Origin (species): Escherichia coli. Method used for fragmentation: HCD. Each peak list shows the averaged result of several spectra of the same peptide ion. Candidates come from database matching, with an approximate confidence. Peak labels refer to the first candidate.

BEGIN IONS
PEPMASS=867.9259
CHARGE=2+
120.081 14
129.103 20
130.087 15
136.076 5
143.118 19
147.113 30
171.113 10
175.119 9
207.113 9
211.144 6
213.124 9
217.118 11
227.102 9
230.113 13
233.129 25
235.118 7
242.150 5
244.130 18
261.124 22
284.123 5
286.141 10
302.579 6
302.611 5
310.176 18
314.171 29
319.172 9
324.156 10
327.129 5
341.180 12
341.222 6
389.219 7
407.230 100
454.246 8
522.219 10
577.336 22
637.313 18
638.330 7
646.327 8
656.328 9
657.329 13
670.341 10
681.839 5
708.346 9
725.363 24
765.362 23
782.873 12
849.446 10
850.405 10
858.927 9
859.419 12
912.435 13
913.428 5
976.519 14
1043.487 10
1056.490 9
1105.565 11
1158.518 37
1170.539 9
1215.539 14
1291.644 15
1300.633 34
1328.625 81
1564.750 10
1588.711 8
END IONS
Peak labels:
y3+ 407.230
b13+ 1328.625
b11+ 1158.518
a13+ 1300.633
y1+ 147.113
internal-PY-CO 233.129
y13++ 725.363
y5+ 577.336
internal-PY 261.124
y1-H2O+ 129.103
a2+ 143.118
y2+ 310.176
y1-NH3+ 130.087
y11+ 1291.644
b12+ 1215.539
y9+ 976.519
y14++ 782.873
parent-NH3++ 859.419
y10+ 1105.565
b10+ 1043.487
y14+ 1564.750
b3+ 286.141
b2+ 171.113
parent-H2O++ 858.927
y11++ 646.327
y3-H2O+ 389.219
internal-LP 211.144
y12++ 681.839
Y immonium 136.076
What it could be: {"AVDSAWEGRADGLPYK": 0.99}
Mods: none; Chemical formula: C77H115N21O25; Monoisotopic mass: 1733.8373 Da; Intensity explained: 63%; Cleavages seen: 12 of 15; Species: Escherichia coli; Stretches of unproven order: A1-V2, G8-A10